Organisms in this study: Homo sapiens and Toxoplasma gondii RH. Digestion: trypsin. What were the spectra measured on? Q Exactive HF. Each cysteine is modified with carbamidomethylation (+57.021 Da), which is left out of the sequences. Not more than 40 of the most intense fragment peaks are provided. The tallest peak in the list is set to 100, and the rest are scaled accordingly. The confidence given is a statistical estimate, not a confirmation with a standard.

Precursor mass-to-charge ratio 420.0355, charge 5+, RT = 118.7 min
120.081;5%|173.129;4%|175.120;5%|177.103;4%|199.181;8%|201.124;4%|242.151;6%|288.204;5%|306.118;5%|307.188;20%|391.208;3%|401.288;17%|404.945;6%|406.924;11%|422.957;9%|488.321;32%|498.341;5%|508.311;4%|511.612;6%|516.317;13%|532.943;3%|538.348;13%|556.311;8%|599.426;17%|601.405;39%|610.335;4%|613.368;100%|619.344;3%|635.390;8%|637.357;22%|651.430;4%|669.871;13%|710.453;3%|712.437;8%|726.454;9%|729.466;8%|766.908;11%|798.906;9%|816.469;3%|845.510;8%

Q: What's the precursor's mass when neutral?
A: Multiplying (m/z − 1.00728) by 5 gives a neutral mass of 2095.141 Da.

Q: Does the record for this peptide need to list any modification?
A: Yes, specifically oxidation on M7.

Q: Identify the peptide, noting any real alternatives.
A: ISLVPTM[+15.9949]GGLHEGHLHLIR
Certainty: 99%

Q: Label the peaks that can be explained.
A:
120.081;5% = none|173.129;4% = a2|175.120;5% = y1|177.103;4% = none|199.181;8% = none|201.124;4% = b2|242.151;6% = none|288.204;5% = y2|306.118;5% = none|307.188;20% = none|391.208;3% = none|401.288;17% = y3|404.945;6% = none|406.924;11% = none|422.957;9% = none|488.321;32% = none|498.341;5% = none|508.311;4% = none|511.612;6% = none|516.317;13% = none|532.943;3% = none|538.348;13% = y4|556.311;8% = y9^2+|599.426;17% = none|601.405;39% = none|610.335;4% = none|613.368;100% = none|619.344;3% = none|635.390;8% = none|637.357;22% = none|651.430;4% = y5|669.871;13% = y12^2+|710.453;3% = none|712.437;8% = none|726.454;9% = none|729.466;8% = none|766.908;11% = none|798.906;9% = none|816.469;3% = none|845.510;8% = y7

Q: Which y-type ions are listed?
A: y1, y2, y3, y4, y5, y7, y9 and y12.

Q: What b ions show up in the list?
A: b2.

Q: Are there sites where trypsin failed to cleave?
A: Missed sites: 0.